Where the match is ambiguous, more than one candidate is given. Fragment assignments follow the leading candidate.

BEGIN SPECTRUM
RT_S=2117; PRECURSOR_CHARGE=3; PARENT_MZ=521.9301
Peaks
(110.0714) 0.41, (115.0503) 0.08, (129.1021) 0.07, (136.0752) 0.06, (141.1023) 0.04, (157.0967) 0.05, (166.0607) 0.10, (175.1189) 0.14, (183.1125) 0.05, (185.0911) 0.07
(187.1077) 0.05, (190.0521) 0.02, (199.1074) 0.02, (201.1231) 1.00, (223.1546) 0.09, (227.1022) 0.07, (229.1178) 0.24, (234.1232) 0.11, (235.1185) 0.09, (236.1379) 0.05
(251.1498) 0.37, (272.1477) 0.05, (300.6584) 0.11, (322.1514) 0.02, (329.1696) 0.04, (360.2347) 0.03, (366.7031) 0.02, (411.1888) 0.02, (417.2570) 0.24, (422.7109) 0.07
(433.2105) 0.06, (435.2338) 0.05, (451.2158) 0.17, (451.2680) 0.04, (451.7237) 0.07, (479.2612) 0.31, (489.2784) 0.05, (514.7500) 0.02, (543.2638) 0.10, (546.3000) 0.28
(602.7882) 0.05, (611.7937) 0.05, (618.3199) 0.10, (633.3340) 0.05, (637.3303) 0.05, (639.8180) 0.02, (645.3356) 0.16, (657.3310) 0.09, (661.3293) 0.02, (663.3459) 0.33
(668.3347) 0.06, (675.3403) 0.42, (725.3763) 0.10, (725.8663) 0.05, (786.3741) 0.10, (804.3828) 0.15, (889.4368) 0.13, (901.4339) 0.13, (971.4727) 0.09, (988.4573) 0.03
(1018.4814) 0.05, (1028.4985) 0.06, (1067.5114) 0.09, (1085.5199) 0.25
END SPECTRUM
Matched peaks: 175.1189 is y1 | 417.2570 is y2 | 546.3000 is y3 | 675.3403 is y4 | 804.3828 is y5 | 901.4339 is y6 | 451.2158 is y6 2+ | 988.4573 is y7 | 1085.5199 is y8 | 543.2638 is y8 2+ | 611.7937 is y9 2+ | 668.3347 is y10 2+ | 229.1178 is b2 | 479.2612 is b4 | 663.3459 is b6 | 889.4368 is b8 | 1018.4814 is b9 | 657.3310 is y4-H2O | 329.1696 is y4-H2O 2+ | 786.3741 is y5-H2O | 1067.5114 is y8-H2O | 602.7882 is y9-H2O 2+ | 645.3356 is b6-H2O | 201.1231 is a2 | 451.2680 is a4 | 157.0967 is internal-PS-CO | 185.0911 is internal-PS | 199.1074 is internal-PE-CO | 223.1546 is internal-LH-CO | 227.1022 is internal-PE | 235.1185 is internal-HP | 251.1498 is internal-LH | 322.1514 is internal-HPS | 411.1888 is internal-PSPE | 435.2338 is internal-LHPS | 110.0714 is H immonium
Candidates: {"DLLHPSPEEEK[+114.0429]R": "99%"}
Modified residues: a diglycine remnant of ubiquitin on K11
Molecular formula: C66H106N20O24
Precursor error: -0.3 ppm
Explained intensity: 78%
Cleavages seen: 10 of 11
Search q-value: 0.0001

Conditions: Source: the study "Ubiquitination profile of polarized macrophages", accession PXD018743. Sample: Mus musculus. The sample: material: macrophages; treatment: vehicle (PBS); extract: K-ε-GG ubiquitin remnant peptide enrichment. enzyme=trypsin. MS/MS on Q Exactive, fragmentation by HCD.